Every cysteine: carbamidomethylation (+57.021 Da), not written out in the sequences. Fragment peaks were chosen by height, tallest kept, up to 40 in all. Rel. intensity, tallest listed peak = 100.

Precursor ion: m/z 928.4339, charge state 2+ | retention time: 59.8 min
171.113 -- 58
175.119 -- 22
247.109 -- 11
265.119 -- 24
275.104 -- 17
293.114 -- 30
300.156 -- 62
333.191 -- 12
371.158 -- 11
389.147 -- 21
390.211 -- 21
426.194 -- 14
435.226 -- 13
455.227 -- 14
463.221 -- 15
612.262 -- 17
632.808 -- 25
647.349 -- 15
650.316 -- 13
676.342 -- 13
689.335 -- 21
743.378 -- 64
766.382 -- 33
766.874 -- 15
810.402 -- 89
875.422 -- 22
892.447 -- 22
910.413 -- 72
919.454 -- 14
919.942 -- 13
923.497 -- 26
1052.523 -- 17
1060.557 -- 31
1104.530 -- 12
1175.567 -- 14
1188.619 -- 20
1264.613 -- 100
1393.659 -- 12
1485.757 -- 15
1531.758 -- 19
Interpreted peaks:
ion	m/z
b2	171.113
b3	300.156
a4	435.226
int(PDNK)	455.227
b4	463.221
y12++	632.808
int(PDNKPH)	689.335
y8	810.402
y10	1052.523
y12	1264.613
y13	1393.659
Possible peptides:
  GIEYEPDNKPHWGTAAA: fairly high
Modified residues: none
Backbone bonds with an ion: 6 of 16
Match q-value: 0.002
Protein match: Myofilin variant A (778476, A0A8R2C6S4)
Location: 177-193
Organism: Bombyx mori
Specificity: one end was not made by the enzyme
Order not shown by the fragments: G1-I2, P6-D7, N8-K9, P10-A17

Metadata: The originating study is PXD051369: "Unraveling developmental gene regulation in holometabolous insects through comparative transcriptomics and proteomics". Taxonomy: Bombyx mori. Recorded for this sample: material: whole animal; time: pupa, day 3 post-pupation; stage: pupa. The protease used was trypsin. The fragmentation method was HCD, and the measurements were made on Orbitrap Exploris 480.